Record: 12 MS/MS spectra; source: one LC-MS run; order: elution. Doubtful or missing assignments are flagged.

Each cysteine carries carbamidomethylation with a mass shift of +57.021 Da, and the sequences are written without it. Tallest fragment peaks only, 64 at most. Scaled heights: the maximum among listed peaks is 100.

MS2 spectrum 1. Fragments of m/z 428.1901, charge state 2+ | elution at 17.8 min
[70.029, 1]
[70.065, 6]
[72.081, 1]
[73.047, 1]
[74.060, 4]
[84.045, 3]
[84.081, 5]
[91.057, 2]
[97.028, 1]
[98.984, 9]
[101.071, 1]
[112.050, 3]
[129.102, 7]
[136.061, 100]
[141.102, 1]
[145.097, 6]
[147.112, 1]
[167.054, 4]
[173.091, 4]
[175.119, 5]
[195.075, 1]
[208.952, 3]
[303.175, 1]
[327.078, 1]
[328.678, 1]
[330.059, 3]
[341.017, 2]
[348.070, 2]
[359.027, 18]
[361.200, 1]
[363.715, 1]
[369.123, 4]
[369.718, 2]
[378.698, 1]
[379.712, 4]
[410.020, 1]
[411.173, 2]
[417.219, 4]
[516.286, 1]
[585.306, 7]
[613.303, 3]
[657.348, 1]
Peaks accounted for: 175.119 [y1]; 303.175 [y2]; 417.219 [y3]; 516.286 [y4]; 173.091 [b2]; 585.306 [y5-H3PO4]; 328.678 [y6-H3PO4++]; 74.060 [a1]; 145.097 [a2]; 72.081 [imm V]; 84.045 [imm Q-NH3]; 101.071 [imm Q]
Top hit: TAS[Phospho]VNQR
How sure: 0.99
Next best: none close
Precursor error: +1.1 ppm; Bond coverage: 5 of 6; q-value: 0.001; Precursor neutral mass: 854.366 Da

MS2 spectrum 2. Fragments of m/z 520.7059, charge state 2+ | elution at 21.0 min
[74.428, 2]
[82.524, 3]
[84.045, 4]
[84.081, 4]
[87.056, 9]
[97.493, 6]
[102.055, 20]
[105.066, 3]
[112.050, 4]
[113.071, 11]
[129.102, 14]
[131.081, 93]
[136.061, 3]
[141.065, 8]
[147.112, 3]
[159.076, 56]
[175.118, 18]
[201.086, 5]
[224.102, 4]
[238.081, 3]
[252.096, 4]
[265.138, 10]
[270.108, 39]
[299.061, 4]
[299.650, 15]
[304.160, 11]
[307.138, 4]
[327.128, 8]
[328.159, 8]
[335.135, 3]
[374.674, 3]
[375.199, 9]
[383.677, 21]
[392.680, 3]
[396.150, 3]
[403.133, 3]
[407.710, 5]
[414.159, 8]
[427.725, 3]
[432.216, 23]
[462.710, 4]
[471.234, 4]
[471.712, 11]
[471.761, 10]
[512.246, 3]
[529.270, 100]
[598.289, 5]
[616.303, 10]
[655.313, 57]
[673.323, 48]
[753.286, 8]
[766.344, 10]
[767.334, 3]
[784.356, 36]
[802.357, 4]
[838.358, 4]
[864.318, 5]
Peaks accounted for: 175.118 [y1]; 304.160 [y2]; 375.199 [y3]; 432.216 [y4]; 529.270 [y5]; 265.138 [y5++]; 753.286 [y7]; 159.076 [b2]; 512.246 [y5-NH3]; 598.289 [y6-H3PO4]; 299.650 [y6-H3PO4++]; 655.313 [y7-H3PO4]; 328.159 [y7-H3PO4++]; 784.356 [y8-H3PO4]; 864.318 [y8-H2O]; 392.680 [y8-H3PO4++]; 141.065 [b2-H2O]; 270.108 [b3-H2O]; 327.128 [b4-H2O]; 414.159 [b5-H3PO4]; 131.081 [a2]; 471.712 [precursor-H3PO4++]; 201.086 [internal AE]; 84.045 [imm E-H2O]; 102.055 [imm E]
Top hit: SAEGS[Phospho]PGAER
How sure: 0.99
Next best: none close
Precursor error: +0.1 ppm; Bond coverage: 7 of 9; Precursor neutral mass: 1039.397 Da

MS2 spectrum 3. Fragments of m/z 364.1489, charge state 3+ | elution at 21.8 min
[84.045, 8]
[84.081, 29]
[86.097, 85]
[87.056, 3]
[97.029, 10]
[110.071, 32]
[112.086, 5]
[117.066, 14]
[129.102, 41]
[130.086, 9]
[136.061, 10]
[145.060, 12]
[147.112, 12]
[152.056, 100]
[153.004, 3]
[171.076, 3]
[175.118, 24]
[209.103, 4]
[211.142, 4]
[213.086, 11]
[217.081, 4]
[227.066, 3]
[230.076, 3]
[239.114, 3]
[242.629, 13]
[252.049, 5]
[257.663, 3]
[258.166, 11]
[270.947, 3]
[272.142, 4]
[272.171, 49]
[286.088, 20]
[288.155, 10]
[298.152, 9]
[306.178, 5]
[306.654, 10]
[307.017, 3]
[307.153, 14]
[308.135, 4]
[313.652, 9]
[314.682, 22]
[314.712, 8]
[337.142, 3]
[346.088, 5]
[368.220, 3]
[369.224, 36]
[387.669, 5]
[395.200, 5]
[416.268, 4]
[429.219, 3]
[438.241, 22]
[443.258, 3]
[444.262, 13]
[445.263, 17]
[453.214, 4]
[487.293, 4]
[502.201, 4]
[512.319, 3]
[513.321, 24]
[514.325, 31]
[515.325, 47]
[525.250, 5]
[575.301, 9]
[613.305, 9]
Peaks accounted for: 175.118 [y1]; 272.171 [y2]; 369.224 [y3]; 337.142 [y5++]; 387.669 [y6++]; 502.201 [y9++]; 145.060 [b2]; 438.241 [y4-H3PO4]; 575.301 [y5-H3PO4]; 288.155 [y5-H3PO4++]; 453.214 [y9-H3PO4++]; 117.066 [a2]; 230.076 [internal GGD]; 110.071 [imm H]; 112.086 [imm R-NH3]
Top hit: SGGDTHS[Phospho]PPR
How sure: 0.99
Next best: none close
Precursor error: +0.7 ppm; Bond coverage: 7 of 9; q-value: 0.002; Precursor neutral mass: 1089.425 Da

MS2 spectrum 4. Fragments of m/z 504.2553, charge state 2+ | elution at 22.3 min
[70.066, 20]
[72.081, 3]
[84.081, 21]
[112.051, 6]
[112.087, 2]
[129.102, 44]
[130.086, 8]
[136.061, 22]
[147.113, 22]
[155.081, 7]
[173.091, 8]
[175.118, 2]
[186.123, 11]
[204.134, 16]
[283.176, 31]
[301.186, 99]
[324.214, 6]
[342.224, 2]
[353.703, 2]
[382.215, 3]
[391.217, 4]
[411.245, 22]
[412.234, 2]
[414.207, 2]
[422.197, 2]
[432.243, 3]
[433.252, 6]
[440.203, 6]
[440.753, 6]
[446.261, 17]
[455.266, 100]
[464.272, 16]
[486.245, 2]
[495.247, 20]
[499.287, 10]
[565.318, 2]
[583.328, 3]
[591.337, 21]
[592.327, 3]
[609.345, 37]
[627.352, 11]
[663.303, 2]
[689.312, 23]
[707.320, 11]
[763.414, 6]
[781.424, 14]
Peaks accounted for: 147.113 [y1]; 204.134 [y2]; 301.186 [y3]; 499.287 [y5]; 186.123 [b2]; 342.224 [b3]; 707.320 [b6]; 129.102 [y1-H2O]; 130.086 [y1-NH3]; 283.176 [y3-H2O]; 324.214 [b3-H2O]; 411.245 [b4-H3PO4]; 609.345 [b6-H3PO4]; 689.312 [b6-H2O]; 353.703 [b7-H3PO4++]; 763.414 [b8-H3PO4]; 382.215 [b8-H3PO4++]; 422.197 [b8-H2O++]; 455.266 [precursor-H3PO4++]; 495.247 [precursor-H2O++]; 155.081 [internal PG]; 70.066 [imm P]; 84.081 [imm K-NH3]; 112.087 [imm R-NH3]
Top hit: GKRS[Phospho]PTPGK
How sure: 0.99
Next best: none close
Precursor error: -0.0 ppm; Bond coverage: 6 of 8; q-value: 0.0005; Precursor neutral mass: 1006.496 Da

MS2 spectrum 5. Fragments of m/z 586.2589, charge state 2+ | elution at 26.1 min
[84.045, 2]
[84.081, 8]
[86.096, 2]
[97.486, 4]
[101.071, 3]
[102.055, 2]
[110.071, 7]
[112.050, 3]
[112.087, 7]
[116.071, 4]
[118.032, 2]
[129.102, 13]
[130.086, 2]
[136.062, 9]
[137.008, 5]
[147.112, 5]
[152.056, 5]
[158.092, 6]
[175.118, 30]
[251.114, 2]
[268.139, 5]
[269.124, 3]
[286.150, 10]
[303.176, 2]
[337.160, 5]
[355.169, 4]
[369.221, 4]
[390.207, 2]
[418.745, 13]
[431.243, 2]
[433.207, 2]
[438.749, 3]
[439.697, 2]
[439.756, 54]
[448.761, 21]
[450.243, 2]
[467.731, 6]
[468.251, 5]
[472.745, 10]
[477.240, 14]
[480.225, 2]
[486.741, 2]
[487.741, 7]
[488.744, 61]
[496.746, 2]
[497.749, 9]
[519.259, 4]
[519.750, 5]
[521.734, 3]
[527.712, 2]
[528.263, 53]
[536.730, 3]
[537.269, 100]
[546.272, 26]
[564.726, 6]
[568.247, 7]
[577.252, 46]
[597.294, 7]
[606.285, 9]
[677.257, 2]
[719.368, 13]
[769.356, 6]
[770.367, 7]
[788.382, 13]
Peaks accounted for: 175.118 [y1]; 303.176 [y2]; 390.207 [y3]; 477.240 [y4]; 606.285 [y5]; 719.368 [y6]; 521.734 [y8++]; 286.150 [b2]; 158.092 [y1-NH3]; 788.382 [y7-H3PO4]; 472.745 [y8-H3PO4++]; 268.139 [b2-H2O]; 269.124 [b2-NH3]; 355.169 [b3-H3PO4]; 468.251 [b4-H3PO4]; 597.294 [b5-H3PO4]; 677.257 [b5-H2O]; 102.055 [a1]; 537.269 [precursor-H3PO4++]; 577.252 [precursor-H2O++]; 84.045 [imm E-H2O]; 86.096 [imm L/I]; 101.071 [imm Q]; 112.087 [imm R-NH3]
Top hit: ERS[Phospho]LESSQR
How sure: 0.99
Next best: none close
Precursor error: +0.2 ppm; Bond coverage: 8 of 8; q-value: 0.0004; Precursor neutral mass: 1170.503 Da

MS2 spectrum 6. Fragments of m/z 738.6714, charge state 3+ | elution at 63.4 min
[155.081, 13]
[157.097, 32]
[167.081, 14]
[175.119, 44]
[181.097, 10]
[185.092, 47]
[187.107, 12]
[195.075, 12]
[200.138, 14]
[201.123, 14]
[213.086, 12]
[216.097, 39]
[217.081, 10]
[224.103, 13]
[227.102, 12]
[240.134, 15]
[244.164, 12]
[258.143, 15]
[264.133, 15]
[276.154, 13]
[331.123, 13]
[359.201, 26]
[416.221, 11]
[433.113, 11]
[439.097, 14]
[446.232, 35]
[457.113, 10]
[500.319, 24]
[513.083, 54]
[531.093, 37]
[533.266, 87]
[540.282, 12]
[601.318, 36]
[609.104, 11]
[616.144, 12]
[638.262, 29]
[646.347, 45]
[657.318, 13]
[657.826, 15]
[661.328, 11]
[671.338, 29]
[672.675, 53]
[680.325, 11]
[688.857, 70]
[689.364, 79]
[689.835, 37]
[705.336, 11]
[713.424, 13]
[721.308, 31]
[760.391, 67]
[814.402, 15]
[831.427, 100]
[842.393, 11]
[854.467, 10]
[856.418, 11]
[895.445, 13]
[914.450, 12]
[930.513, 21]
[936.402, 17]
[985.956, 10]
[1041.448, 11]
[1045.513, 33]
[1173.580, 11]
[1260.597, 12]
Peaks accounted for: 175.119 [y1]; 359.201 [y3]; 446.232 [y4]; 533.266 [y5]; 646.347 [y6]; 760.391 [y7]; 831.427 [y8]; 416.221 [y8++]; 1045.513 [y10]; 1173.580 [y11]; 1260.597 [y12]; 638.262 [b5]; 1041.448 [b9]; 814.402 [y8-NH3]; 540.282 [b5-H3PO4]; 721.308 [b6-H2O]; 856.418 [b8-H3PO4]; 936.402 [b8-H2O]; 331.123 [internal SQD]
Top hit: RQS[Phospho]SVTSQSQDVANLSSPSR
How sure: 0.50
Next best: RQSS[Phospho]VTSQSQDVANLSSPSR, probability 0.35
The doubt is over which residue is modified.
Precursor neutral mass: 2212.992 Da

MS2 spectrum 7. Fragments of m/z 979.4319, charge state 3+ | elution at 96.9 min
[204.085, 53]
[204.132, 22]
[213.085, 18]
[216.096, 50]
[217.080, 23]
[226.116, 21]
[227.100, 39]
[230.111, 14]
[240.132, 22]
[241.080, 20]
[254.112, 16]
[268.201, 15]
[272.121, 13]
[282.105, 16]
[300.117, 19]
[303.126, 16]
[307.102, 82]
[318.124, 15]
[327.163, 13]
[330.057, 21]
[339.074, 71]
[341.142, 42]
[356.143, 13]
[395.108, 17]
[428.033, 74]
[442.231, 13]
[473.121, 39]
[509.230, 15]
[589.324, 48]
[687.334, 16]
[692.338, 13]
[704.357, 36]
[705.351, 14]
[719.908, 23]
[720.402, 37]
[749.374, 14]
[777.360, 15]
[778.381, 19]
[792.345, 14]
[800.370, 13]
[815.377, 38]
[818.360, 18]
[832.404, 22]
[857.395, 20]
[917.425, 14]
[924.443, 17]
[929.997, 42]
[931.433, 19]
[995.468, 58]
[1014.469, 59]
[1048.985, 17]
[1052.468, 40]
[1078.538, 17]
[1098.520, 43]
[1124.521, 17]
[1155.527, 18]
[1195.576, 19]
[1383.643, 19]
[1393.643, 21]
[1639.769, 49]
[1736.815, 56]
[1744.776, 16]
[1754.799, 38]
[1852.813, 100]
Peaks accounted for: 204.132 [y2]; 589.324 [y5]; 704.357 [y6]; 832.404 [y7]; 995.468 [y8]; 1195.576 [y10]; 1383.643 [y12]; 692.338 [y12++]; 1744.776 [y15]; 1014.469 [y18++]; 216.096 [b2]; 303.126 [b3]; 687.334 [y6-NH3]; 815.377 [y7-NH3]; 1048.985 [y19-H3PO4++]; 1098.520 [y20-H3PO4++]; 254.112 [internal SSP-H2O]; 272.121 [internal SSP]; 282.105 [internal SPD-H2O]; 300.117 [internal SPD]; 341.142 [internal PDQ]
Top hit: QSSPDQVS[Phospho]PVSEMTSTSLYQDKQEGK
How sure: 0.98
Next best: none close
Precursor error: -1.9 ppm; Bond coverage: 11 of 25; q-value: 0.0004; Precursor neutral mass: 2935.274 Da

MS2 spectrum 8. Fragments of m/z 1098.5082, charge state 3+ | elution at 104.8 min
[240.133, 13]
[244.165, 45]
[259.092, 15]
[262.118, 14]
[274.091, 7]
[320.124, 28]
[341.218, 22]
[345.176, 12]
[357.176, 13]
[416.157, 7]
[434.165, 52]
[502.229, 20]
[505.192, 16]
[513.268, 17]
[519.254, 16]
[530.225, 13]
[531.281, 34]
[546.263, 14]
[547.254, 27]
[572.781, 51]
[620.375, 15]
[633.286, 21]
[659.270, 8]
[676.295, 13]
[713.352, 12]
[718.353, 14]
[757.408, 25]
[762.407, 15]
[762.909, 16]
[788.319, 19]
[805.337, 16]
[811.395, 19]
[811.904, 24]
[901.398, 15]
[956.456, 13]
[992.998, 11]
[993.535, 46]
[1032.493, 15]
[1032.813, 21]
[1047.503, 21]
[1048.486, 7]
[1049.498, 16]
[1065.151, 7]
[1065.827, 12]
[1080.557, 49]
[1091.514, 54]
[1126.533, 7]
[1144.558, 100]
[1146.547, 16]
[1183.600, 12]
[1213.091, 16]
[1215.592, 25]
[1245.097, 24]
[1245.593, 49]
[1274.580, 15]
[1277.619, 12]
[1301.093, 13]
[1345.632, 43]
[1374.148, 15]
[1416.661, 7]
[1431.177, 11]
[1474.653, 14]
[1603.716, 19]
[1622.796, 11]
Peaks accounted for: 244.165 [y2]; 1047.503 [y9]; 1144.558 [y10]; 572.781 [y10++]; 1215.592 [y11]; 992.998 [y18++]; 1245.097 [y22++]; 1374.148 [y24++]; 320.124 [b3]; 434.165 [b4]; 547.254 [b5]; 676.295 [b6]; 805.337 [b7]; 1080.557 [y10-CH4SO]; 1126.533 [y10-H2O]; 1213.091 [y22-CH4SO++]; 1301.093 [y23-NH3++]; 416.157 [b4-H2O]; 530.225 [b5-NH3]; 659.270 [b6-NH3]; 788.319 [b7-NH3]; 519.254 [a5]; 345.176 [internal DKT]; 357.176 [internal NIE]; 505.192 [internal PYED]; 513.268 [internal PDKTA]; 633.286 [internal PYEDK]; 1245.593 [y22++ M+1]
Top hit: DGFNIEEPYEDKPDKTAEAPPSEEM[Oxidation]TLPK
How sure: 0.90
Next best: none close
Precursor error: +1.8 ppm; Bond coverage: 10 of 28; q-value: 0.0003; Precursor neutral mass: 3292.503 Da

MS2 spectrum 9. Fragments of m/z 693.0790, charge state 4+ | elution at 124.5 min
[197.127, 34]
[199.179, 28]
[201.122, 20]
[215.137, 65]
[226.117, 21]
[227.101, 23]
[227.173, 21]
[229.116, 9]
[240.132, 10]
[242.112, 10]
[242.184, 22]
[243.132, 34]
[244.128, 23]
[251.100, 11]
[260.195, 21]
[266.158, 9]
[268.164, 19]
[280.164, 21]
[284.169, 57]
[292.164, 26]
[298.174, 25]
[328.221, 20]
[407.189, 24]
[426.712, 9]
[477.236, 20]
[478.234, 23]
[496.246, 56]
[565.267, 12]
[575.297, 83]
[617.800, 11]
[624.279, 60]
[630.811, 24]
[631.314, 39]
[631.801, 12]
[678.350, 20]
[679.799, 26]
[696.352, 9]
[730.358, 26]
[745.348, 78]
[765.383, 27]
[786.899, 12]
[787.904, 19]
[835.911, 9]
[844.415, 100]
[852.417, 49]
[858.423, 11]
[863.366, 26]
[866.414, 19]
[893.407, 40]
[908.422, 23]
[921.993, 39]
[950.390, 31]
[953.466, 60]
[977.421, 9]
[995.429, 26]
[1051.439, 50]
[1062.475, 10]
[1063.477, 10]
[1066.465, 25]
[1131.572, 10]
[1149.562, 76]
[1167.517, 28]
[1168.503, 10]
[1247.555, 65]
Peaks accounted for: 284.169 [y2]; 496.246 [y4]; 863.366 [y7]; 950.390 [y8]; 1051.439 [y9]; 1247.555 [y11]; 624.279 [y11++]; 852.417 [y15++]; 242.184 [b2]; 745.348 [b7]; 995.429 [b9]; 1066.465 [b10]; 1167.517 [b11]; 266.158 [y2-H2O]; 478.234 [y4-H2O]; 565.267 [y5-H3PO4]; 678.350 [y6-H3PO4]; 765.383 [y7-H3PO4]; 426.712 [y8-H3PO4++]; 953.466 [y9-H3PO4]; 477.236 [y9-H3PO4++]; 1149.562 [y11-H3PO4]; 575.297 [y11-H3PO4++]; 679.799 [y12-H2O++]; 696.352 [y13-H3PO4++]; 977.421 [b9-H2O]; 631.801 [b12-H2O++]; 197.127 [internal PV]; 199.179 [internal LL-CO]; 201.122 [internal VT]; 215.137 [internal TL]; 227.101 [internal EP]; 227.173 [internal LL]; 243.132 [internal LE]; 251.100 [internal YS]; 280.164 [internal PVT-H2O]; 298.174 [internal PVT]; 328.221 [internal TLL]
Top hit: LKSEGDDYSATLLEPVTSSLS[Phospho]PDHK
How sure: 0.98
Next best: none close
Precursor error: +2.7 ppm; Bond coverage: 11 of 24; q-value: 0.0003; Precursor neutral mass: 2768.287 Da

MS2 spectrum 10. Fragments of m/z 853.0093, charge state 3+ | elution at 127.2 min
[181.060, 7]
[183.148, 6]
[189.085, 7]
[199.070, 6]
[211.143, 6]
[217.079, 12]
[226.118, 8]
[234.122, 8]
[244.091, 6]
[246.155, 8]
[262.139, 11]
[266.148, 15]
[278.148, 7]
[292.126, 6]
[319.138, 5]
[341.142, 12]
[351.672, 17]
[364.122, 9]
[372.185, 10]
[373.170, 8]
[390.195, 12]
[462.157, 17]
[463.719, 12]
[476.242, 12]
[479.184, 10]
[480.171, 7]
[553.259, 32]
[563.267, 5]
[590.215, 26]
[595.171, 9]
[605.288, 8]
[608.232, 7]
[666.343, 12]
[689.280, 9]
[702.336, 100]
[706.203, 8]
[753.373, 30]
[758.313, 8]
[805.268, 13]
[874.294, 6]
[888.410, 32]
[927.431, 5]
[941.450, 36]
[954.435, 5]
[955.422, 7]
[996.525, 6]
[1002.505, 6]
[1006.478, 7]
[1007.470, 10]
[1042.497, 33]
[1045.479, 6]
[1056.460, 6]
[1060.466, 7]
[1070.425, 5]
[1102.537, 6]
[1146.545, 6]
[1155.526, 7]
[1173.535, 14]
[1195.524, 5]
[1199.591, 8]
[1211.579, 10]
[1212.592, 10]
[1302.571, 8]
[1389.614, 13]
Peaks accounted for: 262.139 [y2]; 390.195 [y3]; 553.259 [y4]; 666.343 [y5]; 753.373 [y6]; 941.450 [y8]; 1042.497 [y9]; 1173.535 [y10]; 1302.571 [y11]; 1389.614 [y12]; 199.070 [b2]; 706.203 [b6]; 805.268 [b7]; 372.185 [y3-H2O]; 373.170 [y3-NH3]; 1155.526 [y10-H2O]; 181.060 [b2-H2O]; 480.171 [b5-H3PO4]; 608.232 [b6-H3PO4]; 874.294 [b8-H3PO4]; 1070.425 [b10-H3PO4]; 341.142 [internal PDQ]; 364.122 [internal VS[Phospho]P]
Top hit: [Gln->pyro-Glu]-QSS[Phospho]PDQVS[Phospho]PVSEMTSTSLYQDK
How sure: 0.95
Next best: [Gln->pyro-Glu]-QS[Phospho]SPDQVS[Phospho]PVSEMTSTSLYQDK, probability 0.05
The doubt is over which residue is modified.
Precursor error: +1.7 ppm; Bond coverage: 13 of 21; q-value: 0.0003; Precursor neutral mass: 2556.006 Da

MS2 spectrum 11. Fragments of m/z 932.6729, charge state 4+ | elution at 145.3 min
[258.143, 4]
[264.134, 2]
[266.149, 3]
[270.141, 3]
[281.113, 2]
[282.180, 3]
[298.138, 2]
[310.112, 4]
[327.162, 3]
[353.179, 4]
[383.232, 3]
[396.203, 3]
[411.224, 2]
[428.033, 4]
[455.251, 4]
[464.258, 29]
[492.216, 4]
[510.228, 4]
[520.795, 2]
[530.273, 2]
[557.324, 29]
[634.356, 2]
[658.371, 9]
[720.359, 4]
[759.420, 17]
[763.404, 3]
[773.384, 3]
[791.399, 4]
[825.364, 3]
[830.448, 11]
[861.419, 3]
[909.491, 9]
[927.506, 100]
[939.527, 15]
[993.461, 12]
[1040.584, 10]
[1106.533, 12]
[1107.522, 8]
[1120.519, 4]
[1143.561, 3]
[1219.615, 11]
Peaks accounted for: 557.324 [y5]; 658.371 [y6]; 759.420 [y7]; 830.448 [y8]; 927.506 [y9]; 464.258 [y9++]; 1040.584 [y10]; 520.795 [y10++]; 310.112 [b3]; 510.228 [b5]; 720.359 [b7]; 791.399 [b8]; 396.203 [b8++]; 993.461 [b10]; 1106.533 [b11]; 1219.615 [b12]; 258.143 [y2-H2O]; 909.491 [y9-H2O]; 455.251 [y9-H2O++]; 492.216 [b5-H2O]; 773.384 [b8-H2O]; 763.404 [a8]; 270.141 [internal PAT]; 282.180 [internal PLA]
Top hit: GHDLSPLASDILTNTS[Phospho]GSM[Oxidation]DEGDDYLPATTPALEK
How sure: 0.30
Next best: GHDLSPLASDILTNTSGS[Phospho]M[Oxidation]DEGDDYLPATTPALEK, probability 0.30; GHDLSPLASDILTNT[Phospho]SGSM[Oxidation]DEGDDYLPATTPALEK, probability 0.15; GHDLSPLASDILT[Phospho]NTSGSM[Oxidation]DEGDDYLPATTPALEK, probability 0.10; none of these, probability 0.15
The doubt is over which residue is modified.
Precursor neutral mass: 3726.662 Da

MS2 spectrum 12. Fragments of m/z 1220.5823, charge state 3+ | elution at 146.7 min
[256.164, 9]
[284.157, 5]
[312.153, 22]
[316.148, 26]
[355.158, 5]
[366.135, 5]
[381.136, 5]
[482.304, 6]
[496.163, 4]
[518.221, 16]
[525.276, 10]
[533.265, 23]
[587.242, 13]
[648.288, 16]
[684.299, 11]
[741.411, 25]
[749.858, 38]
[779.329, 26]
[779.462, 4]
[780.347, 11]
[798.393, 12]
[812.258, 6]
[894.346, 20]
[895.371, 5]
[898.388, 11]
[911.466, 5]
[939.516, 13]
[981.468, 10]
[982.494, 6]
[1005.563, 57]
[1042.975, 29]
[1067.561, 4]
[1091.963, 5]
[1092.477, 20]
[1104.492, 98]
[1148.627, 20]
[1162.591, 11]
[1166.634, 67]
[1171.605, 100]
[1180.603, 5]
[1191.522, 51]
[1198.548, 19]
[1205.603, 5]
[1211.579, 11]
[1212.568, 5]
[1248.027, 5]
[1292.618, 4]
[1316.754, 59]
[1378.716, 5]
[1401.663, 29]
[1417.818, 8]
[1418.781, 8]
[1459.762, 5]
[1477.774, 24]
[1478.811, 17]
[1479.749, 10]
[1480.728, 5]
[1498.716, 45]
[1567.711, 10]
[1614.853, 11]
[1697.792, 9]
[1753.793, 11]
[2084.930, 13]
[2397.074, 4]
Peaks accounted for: 533.265 [y4]; 648.288 [y5]; 779.329 [y6]; 894.346 [y7]; 1104.492 [y9]; 1191.522 [y10]; 1401.663 [y12]; 1498.716 [y13]; 749.858 [y13++]; 1091.963 [y19++]; 256.164 [b3]; 741.411 [b7]; 1067.561 [b10]; 1166.634 [b11]; 1378.716 [b13]; 1477.774 [b14]; 1753.793 [y16-H3PO4]; 2084.930 [y19-H3PO4]; 1042.975 [y19-H3PO4++]; 1198.548 [y22-H3PO4++]; 525.276 [b10-H2O++]; 1148.627 [b11-H2O]; 1459.762 [b14-H2O]; 284.157 [internal VPS]; 312.153 [internal VPD]; 355.158 [internal EPQ]; 518.221 [internal PSFGE]
Top hit: LAALKDEPQTVPDVPSFGES[Phospho]PPLSPIDMDTQER
How sure: 0.95
Next best: LAALKDEPQTVPDVPS[Phospho]FGESPPLSPIDMDTQER, probability 0.05
The doubt is over which residue is modified.
Precursor error: +3.7 ppm; Bond coverage: 14 of 32; Precursor neutral mass: 3658.725 Da

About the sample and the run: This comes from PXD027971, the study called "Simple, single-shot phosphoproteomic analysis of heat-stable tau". Species listed for the study: Macaca mulatta and Rattus norvegicus. The sample: material: dorsolateral prefrontal cortex; time: 7 years of age; age group: young; extract: heat-stable fraction, TiO2 phosphopeptide enrichment. Digestion: trypsin. The mass spectrometer was Q Exactive.